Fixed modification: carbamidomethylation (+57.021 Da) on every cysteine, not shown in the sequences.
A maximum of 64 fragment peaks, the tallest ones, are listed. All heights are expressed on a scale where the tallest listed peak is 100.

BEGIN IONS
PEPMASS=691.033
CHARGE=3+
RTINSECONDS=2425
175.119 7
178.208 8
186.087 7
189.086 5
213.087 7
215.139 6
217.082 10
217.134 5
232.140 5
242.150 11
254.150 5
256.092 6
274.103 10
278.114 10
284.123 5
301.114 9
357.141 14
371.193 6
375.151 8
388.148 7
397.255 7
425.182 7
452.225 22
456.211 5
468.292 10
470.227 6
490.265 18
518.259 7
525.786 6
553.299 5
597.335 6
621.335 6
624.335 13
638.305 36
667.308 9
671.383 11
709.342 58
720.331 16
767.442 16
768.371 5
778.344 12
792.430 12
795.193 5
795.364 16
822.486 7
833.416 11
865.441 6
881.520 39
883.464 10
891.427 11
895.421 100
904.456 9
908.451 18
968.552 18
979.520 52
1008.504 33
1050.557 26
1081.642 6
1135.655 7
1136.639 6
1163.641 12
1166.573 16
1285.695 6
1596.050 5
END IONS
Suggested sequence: LQEFYNIIAPDGIEAHIK (confidence 99%)
PTMs: none
Chemical formula: C96H147N23O28
Share of listed intensity explained: 29%
Backbone bonds with an ion: 11 of 17
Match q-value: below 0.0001
Protein's organism: Flavobacterium johnsoniae
Observed mass: 2070.077 Da
Residues whose order the peaks leave open: L1-Q2, Y5-N6, P10-D11, G12-I13, H16-K18
Fragment assignments: 242.150 (b2) | 284.123 (int. APD) | 371.193 (b3) | 397.255 (y3) | 425.182 (int. FYN) | 468.292 (y4) | 490.265 (y9++) | 518.259 (b4) | 525.786 (y10++) | 597.335 (y5) | 767.442 (y7) | 778.344 (b6-NH3) | 795.364 (b6) | 865.441 (y8-NH3) | 891.427 (b7-NH3) | 908.451 (b7) | 979.520 (y9) | 1050.557 (y10) | 1163.641 (y11)
Further peaks fit a co-eluting peptide: TDGTLWAWGYGR, 2+, precursor 691.83. Ions: 175.119 (y1) | 217.082 (b2) | 232.140 (y2) | 274.103 (b3) | 375.151 (b4) | 452.225 (y4) | 638.305 (y5) | 709.342 (y6) | 895.421 (y7) | 1008.504 (y8) | 1166.573 (y10)

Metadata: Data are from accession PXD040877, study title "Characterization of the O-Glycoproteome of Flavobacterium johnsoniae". Organism: Flavobacterium johnsoniae UW101. Experimental condition: strain: UW101; extract: SDS-PAGE gel bands, trypsin digest. Cleaved with trypsin. These spectra were measured on Orbitrap Fusion Lumos.